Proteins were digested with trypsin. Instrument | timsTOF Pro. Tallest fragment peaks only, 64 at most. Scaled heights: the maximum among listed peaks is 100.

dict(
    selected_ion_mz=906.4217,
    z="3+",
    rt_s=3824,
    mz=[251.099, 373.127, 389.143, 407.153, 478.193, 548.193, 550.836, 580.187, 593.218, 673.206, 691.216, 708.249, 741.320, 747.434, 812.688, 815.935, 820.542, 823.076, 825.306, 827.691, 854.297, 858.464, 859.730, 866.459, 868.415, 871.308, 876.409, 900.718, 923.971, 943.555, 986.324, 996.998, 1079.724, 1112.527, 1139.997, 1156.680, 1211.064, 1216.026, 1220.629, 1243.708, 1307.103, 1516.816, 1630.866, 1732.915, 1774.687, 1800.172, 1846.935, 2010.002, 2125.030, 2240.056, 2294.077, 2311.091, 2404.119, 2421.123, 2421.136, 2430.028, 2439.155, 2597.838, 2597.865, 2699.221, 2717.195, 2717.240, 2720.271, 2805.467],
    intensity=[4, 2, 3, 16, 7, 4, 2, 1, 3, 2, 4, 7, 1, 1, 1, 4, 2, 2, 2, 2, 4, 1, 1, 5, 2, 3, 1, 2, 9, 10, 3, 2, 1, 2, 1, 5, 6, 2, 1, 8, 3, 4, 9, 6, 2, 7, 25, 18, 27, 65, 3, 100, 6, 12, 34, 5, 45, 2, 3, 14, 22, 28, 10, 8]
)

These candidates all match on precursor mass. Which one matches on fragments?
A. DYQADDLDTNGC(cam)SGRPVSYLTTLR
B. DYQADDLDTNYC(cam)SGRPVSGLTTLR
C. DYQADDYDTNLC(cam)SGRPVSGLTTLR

The answer is DYQADDYDTNLC(cam)SGRPVSGLTTLR, option C. For the b and y ions, the match counts are 10 for A, 15 for B and 22 for C.

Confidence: confident, 99%
Fragment matches: 251.099 = a(2), 389.143 = b(3)-H2O, 407.153 = b(3), 478.193 = b(4), 593.218 = b(5), 691.216 = b(6)-NH3, 708.249 = b(6), 747.434 = y(7), 815.935 = y(15)++, 866.459 = y(16)++, 871.308 = b(7), 923.971 = y(17)++, 943.555 = y(9), 996.998 = y(18)-NH3++, 1156.680 = y(11), 1211.064 = y(22)-H2O++, 1243.708 = y(12), 1516.816 = y(14), 1630.866 = y(15), 1774.687 = b(15), 1846.935 = y(17), 2010.002 = y(18), 2125.030 = y(19), 2240.056 = y(20), 2294.077 = y(21)-NH3, 2311.091 = y(21), 2421.136 = y(22)-H2O, 2430.028 = b(22), 2439.155 = y(22), 2717.240 = p